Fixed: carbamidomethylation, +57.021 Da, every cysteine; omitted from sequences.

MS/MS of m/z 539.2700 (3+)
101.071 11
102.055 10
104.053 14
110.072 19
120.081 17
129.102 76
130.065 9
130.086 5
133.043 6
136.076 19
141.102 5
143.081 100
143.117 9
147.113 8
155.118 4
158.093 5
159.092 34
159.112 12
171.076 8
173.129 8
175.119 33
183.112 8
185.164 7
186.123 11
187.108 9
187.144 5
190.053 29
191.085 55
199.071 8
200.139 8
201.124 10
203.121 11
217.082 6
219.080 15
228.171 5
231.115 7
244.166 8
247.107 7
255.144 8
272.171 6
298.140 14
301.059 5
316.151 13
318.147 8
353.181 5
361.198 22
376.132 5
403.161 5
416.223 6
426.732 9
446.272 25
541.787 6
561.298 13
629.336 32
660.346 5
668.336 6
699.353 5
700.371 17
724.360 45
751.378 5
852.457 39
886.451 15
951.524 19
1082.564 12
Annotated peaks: a2 at 191.085; y6 at 724.360; y7 at 852.457; y1 at 175.119; y4 at 446.272; y8 at 951.524; immonium Y at 136.076; b2 at 219.080; internal ESV-18 at 298.140; immonium M at 104.053; internal ESV at 316.151; y5 at 561.298; y9 at 1082.564; immonium E at 102.055; y7(2+) at 426.732; internal SVM at 318.147; y9(2+) at 541.787; y12(2+) at 699.353; y1-17 at 158.093
Candidate: SMESVMVKYDATVR
Match confidence: fairly confident
Could also be: n/a
Elemental formula: C68H114N18O23S2 | Calculated monoisotopic mass: 1614.7746 Da | Bond coverage: 8 of 13 | Protein match: DNA-directed RNA polymerase II subunit RPB1 (POLR2A, P24928) | Species: Homo sapiens | Precursor neutral mass: 1614.788 Da | Order taken from the database: S1-M2, E3-V5, A11-V13

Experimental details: Species of origin: Homo sapiens. Experimental condition: material: peripheral blood mononuclear cells; treatment: untreated control; extract: nuclear proteins; method: Q Exactive LC-MS/MS. The protein sample was treated with trypsin for digestion. The fragmentation method was HCD.